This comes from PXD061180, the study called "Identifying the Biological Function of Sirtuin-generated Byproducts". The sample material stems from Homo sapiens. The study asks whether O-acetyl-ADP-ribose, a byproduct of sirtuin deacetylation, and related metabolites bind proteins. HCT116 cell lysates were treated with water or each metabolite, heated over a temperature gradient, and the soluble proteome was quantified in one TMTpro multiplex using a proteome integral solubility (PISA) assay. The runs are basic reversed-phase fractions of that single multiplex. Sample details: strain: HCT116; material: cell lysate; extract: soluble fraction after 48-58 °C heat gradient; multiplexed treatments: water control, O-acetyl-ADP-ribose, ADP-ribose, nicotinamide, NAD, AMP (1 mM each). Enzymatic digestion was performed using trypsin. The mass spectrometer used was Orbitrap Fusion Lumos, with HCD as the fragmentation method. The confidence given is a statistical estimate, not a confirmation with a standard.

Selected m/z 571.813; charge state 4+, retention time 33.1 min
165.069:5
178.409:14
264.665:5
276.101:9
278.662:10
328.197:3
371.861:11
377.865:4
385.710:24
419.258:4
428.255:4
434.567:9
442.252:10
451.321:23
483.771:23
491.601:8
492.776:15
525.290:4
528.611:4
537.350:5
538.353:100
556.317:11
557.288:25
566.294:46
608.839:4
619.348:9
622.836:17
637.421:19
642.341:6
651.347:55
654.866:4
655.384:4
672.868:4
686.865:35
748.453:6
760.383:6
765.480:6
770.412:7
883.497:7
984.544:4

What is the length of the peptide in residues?
The peptide has 16 residues.

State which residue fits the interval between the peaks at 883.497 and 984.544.
Taking the difference yields 101.047, in agreement with threonine (T), residue mass 101.048.

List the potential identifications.
  [+304.2071]-GGHVDLTM[+15.9949]LGAM[+15.9949]QVSK[+304.2071] (prob. 99%)

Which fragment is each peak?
{"276.101": "int. M[+15.9949]Q", "278.662": "b3^2", "328.197": "b4^2", "385.710": "b5^2", "419.258": "b2", "442.252": "b6^2", "451.321": "y1", "483.771": "b7-H2O^2", "492.776": "b7^2", "538.353": "y2", "556.317": "b3", "557.288": "b8-H2O^2", "566.294": "b8^2", "622.836": "b9^2", "637.421": "y3", "642.341": "b10-H2O^2", "651.347": "b10^2", "655.384": "b4", "686.865": "b11^2", "748.453": "y4-NH3", "760.383": "b12^2", "765.480": "y4", "770.412": "b5", "883.497": "b6", "984.544": "b7"}

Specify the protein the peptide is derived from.
Succinyl-CoA:3-ketoacid coenzyme A transferase 1, mitochondrial (OXCT1, P55809), residues 391 to 406.

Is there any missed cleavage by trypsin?
It has none.

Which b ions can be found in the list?
b2, b3, b4, b5, b6, b7, b8, b9, b10, b11 and b12.

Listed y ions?
y1, y2, y3 and y4.